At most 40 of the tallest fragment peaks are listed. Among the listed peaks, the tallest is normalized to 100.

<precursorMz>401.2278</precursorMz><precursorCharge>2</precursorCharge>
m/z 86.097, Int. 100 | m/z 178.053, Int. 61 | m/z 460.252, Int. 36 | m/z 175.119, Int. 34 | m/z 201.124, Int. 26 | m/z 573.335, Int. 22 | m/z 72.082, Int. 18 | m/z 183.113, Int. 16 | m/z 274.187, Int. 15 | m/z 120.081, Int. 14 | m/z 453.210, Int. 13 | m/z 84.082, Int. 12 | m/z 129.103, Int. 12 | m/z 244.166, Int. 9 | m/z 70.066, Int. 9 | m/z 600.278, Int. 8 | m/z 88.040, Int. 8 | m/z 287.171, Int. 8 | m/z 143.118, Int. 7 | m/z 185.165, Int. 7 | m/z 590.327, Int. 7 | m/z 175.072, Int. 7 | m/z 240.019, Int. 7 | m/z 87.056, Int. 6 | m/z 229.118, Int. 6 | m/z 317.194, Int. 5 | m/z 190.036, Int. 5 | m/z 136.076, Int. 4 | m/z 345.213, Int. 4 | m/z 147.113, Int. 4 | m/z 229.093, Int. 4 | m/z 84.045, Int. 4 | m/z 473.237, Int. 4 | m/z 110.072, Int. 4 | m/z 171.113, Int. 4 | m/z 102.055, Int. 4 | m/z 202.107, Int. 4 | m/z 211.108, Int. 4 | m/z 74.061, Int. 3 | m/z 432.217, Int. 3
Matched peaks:
ion	m/z
imm V	72.082
imm E-18	84.045
imm L/I	86.097
a(1)	102.055
internal LG-28	143.118
internal LG	171.113
y(1)	175.119
a(2)	201.124
b(2)-18	211.108
b(2)	229.118
y(2)	274.187
y(5)^2	287.171
y(4)	460.252
y(5)	573.335
Match: EVLGEVR
Confidence: good, 90%
Other candidates: none found
Elemental formula: C34H60N10O12 | Theoretical neutral mass: 800.4392 Da | Intensity explained: 54% | Bonds covered: 4 of 6 | Source protein: Histidine biosynthesis trifunctional protein (HIS4, P00815) | Protein positions: 138-144 | Protein's organism: Saccharomyces cerevisiae

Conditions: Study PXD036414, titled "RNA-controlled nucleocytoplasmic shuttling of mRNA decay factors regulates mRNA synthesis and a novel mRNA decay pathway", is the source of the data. Origin (species): Saccharomyces cerevisiae. Experimental condition: treatment: anti-FLAG pull-down (bait Xrn1-FLAG); extract: SDS-PAGE in-gel tryptic digest. The protease here was trypsin. Instrument = Q Exactive; fragmentation = HCD.